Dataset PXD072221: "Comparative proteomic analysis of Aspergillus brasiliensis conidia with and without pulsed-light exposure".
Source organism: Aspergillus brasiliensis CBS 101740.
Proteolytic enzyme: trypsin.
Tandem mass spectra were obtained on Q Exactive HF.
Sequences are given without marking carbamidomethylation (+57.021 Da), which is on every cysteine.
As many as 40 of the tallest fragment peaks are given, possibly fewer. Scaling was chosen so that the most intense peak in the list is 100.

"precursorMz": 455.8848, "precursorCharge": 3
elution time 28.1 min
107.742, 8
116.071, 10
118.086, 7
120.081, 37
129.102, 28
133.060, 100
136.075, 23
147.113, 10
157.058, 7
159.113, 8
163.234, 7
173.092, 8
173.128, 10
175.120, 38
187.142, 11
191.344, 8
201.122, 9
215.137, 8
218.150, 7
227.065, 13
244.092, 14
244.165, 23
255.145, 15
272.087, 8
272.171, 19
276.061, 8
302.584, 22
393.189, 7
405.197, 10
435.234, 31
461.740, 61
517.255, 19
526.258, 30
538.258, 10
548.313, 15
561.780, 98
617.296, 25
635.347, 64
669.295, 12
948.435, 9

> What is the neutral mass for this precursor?
In daltons, 1364.633, from (m/z − 1.00728) × 3.

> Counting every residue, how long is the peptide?
Residue count: 11.

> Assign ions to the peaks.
{"y1": 175.120, "y4": 538.258, "y6(2+)": 405.197, "y7(2+)": 461.740, "y8(2+)": 526.258, "y9(2+)": 561.780, "b2": 244.092, "y8-H2O(2+)": 517.255, "y10-NH3(2+)": 617.296, "b2-NH3": 227.065, "imm F": 120.081}

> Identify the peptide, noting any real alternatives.
* DQAELRDSFER (prob. 0.99)

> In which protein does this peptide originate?
Pyruvate carboxylase (ASPBRDRAFT_127560, A0A1L9UI34), residues 215 to 225.